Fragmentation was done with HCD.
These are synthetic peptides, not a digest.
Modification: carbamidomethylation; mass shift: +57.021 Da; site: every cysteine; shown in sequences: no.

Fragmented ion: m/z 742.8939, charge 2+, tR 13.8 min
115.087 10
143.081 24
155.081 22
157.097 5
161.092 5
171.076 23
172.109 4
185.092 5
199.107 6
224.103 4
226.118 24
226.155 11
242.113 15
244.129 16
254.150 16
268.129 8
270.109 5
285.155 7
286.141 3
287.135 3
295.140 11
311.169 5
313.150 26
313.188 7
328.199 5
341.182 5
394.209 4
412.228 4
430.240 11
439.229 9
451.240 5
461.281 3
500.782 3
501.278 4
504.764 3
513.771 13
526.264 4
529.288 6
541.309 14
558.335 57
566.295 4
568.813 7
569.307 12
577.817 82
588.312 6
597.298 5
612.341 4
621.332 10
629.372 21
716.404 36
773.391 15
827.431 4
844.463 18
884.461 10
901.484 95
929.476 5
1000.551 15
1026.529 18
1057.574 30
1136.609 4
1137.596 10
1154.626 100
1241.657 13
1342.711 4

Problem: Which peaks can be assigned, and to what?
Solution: y4+ = 461.281, y5+ = 558.335, y6+ = 629.372, y7+ = 716.404, y8+ = 844.463, y9+ = 901.484, y10+ = 1000.551, y10++ = 500.782, y11+ = 1057.574, y11++ = 529.288, y12+ = 1154.626, y12++ = 577.817, y13+ = 1241.657, y13++ = 621.332, y14+ = 1342.711, b2+ = 143.081, b3+ = 244.129, y5-NH3+ = 541.309, y6-NH3+ = 612.341, y8-NH3+ = 827.431, y9-NH3+ = 884.461, y12-H2O+ = 1136.609, y12-NH3+ = 1137.596, y12-H2O++ = 568.813, y12-NH3++ = 569.307, b3-H2O+ = 226.118, b4-H2O+ = 313.150, b7-H2O+ = 566.295, a2+ = 115.087, internal PG = 155.081, internal GV = 157.097, internal SP = 185.092, internal SPG-H2O = 224.103, internal SPG = 242.113, internal PGV = 254.150, internal TSP-H2O = 268.129, internal VGQ = 285.155, internal TSP = 286.141, internal QSA = 287.135, internal PGVG = 311.169, internal SPGV = 341.182, internal PGTR = 412.228, internal PGVGQ = 439.229, internal PGVGQS = 526.264

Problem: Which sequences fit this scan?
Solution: AATSPGVGQSAPGTRK (99%)